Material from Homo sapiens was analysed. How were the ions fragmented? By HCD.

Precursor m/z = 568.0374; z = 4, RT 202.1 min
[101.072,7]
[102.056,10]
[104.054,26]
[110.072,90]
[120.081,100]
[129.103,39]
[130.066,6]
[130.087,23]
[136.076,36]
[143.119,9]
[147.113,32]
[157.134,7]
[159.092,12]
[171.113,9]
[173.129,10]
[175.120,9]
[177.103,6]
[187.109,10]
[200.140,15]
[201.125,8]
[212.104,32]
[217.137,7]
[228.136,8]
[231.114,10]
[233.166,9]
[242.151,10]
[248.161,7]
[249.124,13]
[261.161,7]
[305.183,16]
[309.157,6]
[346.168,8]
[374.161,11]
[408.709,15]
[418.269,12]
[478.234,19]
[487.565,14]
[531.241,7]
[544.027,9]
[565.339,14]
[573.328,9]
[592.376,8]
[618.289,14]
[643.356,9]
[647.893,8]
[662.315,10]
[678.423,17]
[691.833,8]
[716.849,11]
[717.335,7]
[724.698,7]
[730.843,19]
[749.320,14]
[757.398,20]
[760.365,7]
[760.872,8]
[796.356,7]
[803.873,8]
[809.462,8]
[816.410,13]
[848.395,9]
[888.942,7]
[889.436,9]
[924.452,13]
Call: PPNIAGLSHFC[Carbamidomethyl]EHMLFLGTK
Match probability: 0.99
Alternatives: -
Chemical formula: C103H157N27O27S2 | Calculated mass: 2268.1184 Da | Mass error: +0.9 ppm | Share of listed intensity explained: 67% | Bond coverage: 15 of 19 | From protein: Insulin-degrading enzyme (IDE, P14735) | Location: 100-119 | Neutral mass: 2268.120 Da | Stretches of unproven order: P2-N3, G6-L7, F10-E12
Interpreted peaks:
[101.072,7] [?]
[102.056,10] [imm E]
[104.054,26] [imm M]
[110.072,90] [imm H]
[120.081,100] [imm F]
[129.103,39] [y1-H2O]
[130.066,6] [?]
[130.087,23] [y1-NH3]
[136.076,36] [?]
[143.119,9] [int(GL-CO)]
[147.113,32] [y1]
[157.134,7] [?]
[159.092,12] [?]
[171.113,9] [int(GL)]
[173.129,10] [?]
[175.120,9] [?]
[177.103,6] [b2-H2O]
[187.109,10] [?]
[200.140,15] [int(NI-CO)]
[201.125,8] [y4-NH3++]
[212.104,32] [int(PN)]
[217.137,7] [?]
[228.136,8] [int(NI)]
[231.114,10] [?]
[233.166,9] [int(LF-CO)]
[242.151,10] [int(IAG)]
[248.161,7] [y2]
[249.124,13] [?]
[261.161,7] [int(LF)]
[305.183,16] [y3]
[309.157,6] [b3]
[346.168,8] [?]
[374.161,11] [?]
[408.709,15] [?]
[418.269,12] [y4]
[478.234,19] [?]
[487.565,14] [b13+++]
[531.241,7] [b14+++]
[544.027,9] [?]
[565.339,14] [y5]
[573.328,9] [?]
[592.376,8] [?]
[618.289,14] [?]
[643.356,9] [?]
[647.893,8] [?]
[662.315,10] [b12++]
[678.423,17] [y6]
[691.833,8] [y11++]
[716.849,11] [?]
[717.335,7] [?]
[724.698,7] [y19+++]
[730.843,19] [b13++]
[749.320,14] [?]
[757.398,20] [?]
[760.365,7] [y12++]
[760.872,8] [y12++ M+1]
[796.356,7] [b14++]
[803.873,8] [y13++]
[809.462,8] [y7]
[816.410,13] [?]
[848.395,9] [?]
[888.942,7] [y15++]
[889.436,9] [y15++ M+1]
[924.452,13] [y16++]